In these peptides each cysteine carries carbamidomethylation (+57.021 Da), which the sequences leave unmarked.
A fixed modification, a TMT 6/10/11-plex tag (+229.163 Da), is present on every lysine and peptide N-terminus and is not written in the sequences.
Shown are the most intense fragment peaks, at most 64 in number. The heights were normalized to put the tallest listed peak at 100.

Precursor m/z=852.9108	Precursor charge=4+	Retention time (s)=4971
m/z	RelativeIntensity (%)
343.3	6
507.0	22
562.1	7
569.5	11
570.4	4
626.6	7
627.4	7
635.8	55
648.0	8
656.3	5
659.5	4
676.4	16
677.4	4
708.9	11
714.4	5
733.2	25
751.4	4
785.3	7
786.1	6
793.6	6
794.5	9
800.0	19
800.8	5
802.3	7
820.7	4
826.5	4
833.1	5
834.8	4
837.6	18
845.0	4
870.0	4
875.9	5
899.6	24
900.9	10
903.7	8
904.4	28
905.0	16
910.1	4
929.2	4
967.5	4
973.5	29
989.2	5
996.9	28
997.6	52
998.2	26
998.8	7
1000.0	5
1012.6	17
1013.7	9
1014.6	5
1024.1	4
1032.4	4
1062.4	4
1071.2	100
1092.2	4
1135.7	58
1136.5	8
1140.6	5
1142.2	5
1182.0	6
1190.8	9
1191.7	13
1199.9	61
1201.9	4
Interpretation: LPESENLQEFWDNLIGGVDM(ox)VTDDDRR (prob. 99%)
PTMs: oxidation on M20
Molecular formula: C143[13C]4H227N38[15N]O52S
Theoretical neutral mass: 3407.6143 Da
Error: -0.0 ppm
Share of listed intensity explained: 31%
Source protein: Fatty acid synthase (FASN, P49327)
Peak annotations:
y5+: 676.4
y11++: 648.0
y13++: 733.2
y16++: 904.4
y17++: 996.9
y20+++: 800.0
b1+: 343.3
b3+: 569.5
b6+: 899.6
b7+: 1012.6
b7++: 507.0
b8+: 1140.6
b14++: 973.5
y21+++ or y15-H2O++: 837.6
b3+ M+1: 570.4
y5+ M+1: 677.4
b7+ M+1: 1013.7

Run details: Sampled organism(s): Homo sapiens. Sample details: material: cell line lysate. Proteolysis was carried out with trypsin. How were the spectra acquired? On Orbitrap Fusion, using CID. Expect fragment mass errors of up to 0.5 m/z.